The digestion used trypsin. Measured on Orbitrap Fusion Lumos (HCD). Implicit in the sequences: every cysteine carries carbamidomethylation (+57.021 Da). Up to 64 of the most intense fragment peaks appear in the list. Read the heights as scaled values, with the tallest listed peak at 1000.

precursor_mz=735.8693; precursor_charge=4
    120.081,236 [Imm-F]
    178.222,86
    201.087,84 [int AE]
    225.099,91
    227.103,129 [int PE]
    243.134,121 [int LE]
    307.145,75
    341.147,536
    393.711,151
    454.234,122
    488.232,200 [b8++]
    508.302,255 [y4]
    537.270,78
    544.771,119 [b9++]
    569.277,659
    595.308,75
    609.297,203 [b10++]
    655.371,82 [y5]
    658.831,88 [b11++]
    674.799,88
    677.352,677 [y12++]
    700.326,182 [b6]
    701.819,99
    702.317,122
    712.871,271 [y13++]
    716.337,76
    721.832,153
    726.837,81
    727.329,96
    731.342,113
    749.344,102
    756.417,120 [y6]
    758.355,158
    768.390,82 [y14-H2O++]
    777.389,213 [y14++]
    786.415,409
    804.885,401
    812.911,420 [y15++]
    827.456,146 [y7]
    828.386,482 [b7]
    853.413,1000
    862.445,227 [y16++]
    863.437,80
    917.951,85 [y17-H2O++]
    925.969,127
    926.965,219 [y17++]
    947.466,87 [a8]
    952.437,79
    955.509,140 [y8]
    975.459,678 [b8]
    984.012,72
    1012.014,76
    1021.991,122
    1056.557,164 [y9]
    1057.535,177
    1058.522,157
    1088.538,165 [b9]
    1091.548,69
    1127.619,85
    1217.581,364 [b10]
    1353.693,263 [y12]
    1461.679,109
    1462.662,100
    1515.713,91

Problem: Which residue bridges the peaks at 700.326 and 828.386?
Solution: The gap amounts to 128.060; the matching residue is glutamine (Q) at residue mass 128.059.

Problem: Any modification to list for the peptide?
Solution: Nope.

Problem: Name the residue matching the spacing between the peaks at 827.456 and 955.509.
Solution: Observed 128.053, residue mass 128.059, matched to glutamine (Q).

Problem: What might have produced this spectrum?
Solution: RLEGEDQFLEVAEAPEATQATFPVHR (0.99)

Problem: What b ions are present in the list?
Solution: b6, b7, b8, b9, b10 and b11.

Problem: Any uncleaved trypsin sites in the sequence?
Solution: Yes: after R1 (1 in all).

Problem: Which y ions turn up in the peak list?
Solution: y4, y5, y6, y7, y8, y9, y12, y13, y14, y15, y16 and y17.

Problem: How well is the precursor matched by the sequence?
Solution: The calculated m/z is 735.8676, so the error is +2.3 ppm.